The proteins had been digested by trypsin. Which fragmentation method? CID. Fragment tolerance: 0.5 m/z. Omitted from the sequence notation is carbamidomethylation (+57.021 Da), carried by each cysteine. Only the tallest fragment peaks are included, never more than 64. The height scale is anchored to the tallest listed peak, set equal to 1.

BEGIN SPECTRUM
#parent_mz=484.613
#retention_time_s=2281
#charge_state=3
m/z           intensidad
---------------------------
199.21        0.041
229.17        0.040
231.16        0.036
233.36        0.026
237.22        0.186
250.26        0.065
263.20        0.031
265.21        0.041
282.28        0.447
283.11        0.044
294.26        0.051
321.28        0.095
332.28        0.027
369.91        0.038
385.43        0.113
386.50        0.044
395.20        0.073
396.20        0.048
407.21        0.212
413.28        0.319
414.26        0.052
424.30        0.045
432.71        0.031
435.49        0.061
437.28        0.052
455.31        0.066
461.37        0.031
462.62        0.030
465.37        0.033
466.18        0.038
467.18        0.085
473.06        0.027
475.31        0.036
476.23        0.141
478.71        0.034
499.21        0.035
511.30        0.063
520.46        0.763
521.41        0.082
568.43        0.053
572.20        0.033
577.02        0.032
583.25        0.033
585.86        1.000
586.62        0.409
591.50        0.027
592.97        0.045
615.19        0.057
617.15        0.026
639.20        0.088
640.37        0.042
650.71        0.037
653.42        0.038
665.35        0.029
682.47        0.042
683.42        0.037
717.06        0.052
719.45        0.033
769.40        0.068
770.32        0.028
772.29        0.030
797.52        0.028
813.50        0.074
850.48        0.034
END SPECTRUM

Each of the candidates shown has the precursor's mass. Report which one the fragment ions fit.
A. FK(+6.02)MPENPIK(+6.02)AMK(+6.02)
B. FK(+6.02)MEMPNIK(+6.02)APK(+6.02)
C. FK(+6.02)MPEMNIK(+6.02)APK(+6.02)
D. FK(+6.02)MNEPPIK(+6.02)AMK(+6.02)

C; FK(+6.02)MPEMNIK(+6.02)APK(+6.02). Matches (b and y ions) = 9 for A, 13 for B, 16 for C and 6 for D.

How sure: near certain
Assignments: y2+ = 250.26; b2-NH3+ = 265.21; b2+ = 282.28; y3+ = 321.28; y7++ = 407.21; b3+ = 413.28; b3+ isotope = 414.26; y4+ = 455.31; y9++ = 520.46; y5+ = 568.43; y10++ = 585.86; y6+ = 682.47; y7+ = 813.50